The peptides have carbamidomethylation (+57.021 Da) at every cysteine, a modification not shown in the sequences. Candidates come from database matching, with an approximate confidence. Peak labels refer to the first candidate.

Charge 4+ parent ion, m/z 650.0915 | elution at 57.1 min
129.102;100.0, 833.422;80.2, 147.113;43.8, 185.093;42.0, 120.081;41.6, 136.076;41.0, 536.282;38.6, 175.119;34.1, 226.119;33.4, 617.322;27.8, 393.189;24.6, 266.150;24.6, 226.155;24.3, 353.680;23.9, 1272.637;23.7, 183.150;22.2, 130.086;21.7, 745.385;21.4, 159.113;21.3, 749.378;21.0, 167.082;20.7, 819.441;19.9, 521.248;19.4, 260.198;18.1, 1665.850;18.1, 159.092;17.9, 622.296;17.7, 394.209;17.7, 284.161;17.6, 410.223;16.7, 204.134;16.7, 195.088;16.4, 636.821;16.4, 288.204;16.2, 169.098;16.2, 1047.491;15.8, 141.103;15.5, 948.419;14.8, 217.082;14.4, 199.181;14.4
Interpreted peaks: 147.113 [y1], 260.198 [y2], 948.419 [y8], 1047.491 [y9], 1272.637 [y11], 636.821 [y11(2+)], 749.378 [y14(2+)], 1665.850 [y16], 833.422 [y16(2+)], 819.441 [b8], 410.223 [b8(2+)], 129.102 [y1-H2O], 130.086 [y1-NH3], 183.150 [a2], 226.119 [int. PAG], 266.150 [int. PAP], 284.161 [int. PSV], 394.209 [int. PAGPA], 536.282 [int. PSTHL]
Leading candidate: LPSVPSTHLPAGPAPKVDEDEEALK (90%)
Formula: C115H185N29O39 | Precursor mass error: -0.6 ppm | Backbone bonds with an ion: 8 of 24

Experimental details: Sampled organism(s): Homo sapiens. The sample: clinical group: histologically normal; time: fetal; material: liver; extract: basic reversed-phase peptide fractionation; method: basic reversed-phase fractionation, LTQ Orbitrap Elite; fraction: 08. Protease used: trypsin. The fragmentation method was HCD.